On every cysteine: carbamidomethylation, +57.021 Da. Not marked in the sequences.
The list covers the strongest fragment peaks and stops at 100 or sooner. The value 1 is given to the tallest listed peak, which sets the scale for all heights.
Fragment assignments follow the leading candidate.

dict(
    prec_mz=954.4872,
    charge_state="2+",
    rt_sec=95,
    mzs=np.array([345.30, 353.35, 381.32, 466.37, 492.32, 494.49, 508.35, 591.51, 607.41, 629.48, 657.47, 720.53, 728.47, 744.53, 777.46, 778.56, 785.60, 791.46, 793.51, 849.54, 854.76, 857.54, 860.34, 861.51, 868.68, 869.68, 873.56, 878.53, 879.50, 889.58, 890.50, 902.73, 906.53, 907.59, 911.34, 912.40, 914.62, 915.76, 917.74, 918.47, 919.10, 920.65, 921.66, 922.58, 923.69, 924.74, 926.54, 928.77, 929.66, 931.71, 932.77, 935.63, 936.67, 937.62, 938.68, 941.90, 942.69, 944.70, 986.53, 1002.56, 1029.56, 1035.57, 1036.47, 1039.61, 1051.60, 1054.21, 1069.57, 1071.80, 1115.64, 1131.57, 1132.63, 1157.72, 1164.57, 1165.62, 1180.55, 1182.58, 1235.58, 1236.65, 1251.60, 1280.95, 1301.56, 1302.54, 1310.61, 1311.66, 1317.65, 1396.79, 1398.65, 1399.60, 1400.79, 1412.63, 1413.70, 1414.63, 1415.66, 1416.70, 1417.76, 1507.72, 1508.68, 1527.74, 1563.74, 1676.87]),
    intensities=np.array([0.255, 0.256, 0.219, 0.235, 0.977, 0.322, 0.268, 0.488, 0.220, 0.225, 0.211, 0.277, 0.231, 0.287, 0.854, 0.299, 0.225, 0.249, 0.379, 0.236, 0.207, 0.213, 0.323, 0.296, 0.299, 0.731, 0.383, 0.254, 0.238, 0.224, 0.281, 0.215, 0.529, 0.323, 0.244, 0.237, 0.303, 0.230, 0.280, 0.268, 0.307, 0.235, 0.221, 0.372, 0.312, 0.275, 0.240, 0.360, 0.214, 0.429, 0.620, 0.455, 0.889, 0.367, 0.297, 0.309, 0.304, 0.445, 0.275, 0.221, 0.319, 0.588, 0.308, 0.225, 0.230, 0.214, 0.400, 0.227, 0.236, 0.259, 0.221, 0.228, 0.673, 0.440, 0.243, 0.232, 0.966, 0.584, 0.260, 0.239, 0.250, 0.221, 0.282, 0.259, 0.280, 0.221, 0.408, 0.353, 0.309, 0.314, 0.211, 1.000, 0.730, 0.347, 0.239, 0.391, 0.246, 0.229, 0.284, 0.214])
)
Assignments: no assignments
Best match: no reliable match

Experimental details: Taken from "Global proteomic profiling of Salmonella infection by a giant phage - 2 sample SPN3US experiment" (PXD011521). The study profiles the proteome of Salmonella enterica serovar Typhimurium cells infected with the giant phage SPN3US. It compares them with an uninfected culture at 20 minutes post infection. Each sample's gel lane was cut into six slices that were analysed separately. Enzyme used for proteolysis: trypsin. The mass spectrometer was LTQ Orbitrap Velos. Fragments were measured at unit resolution, so match them within 0.5 m/z.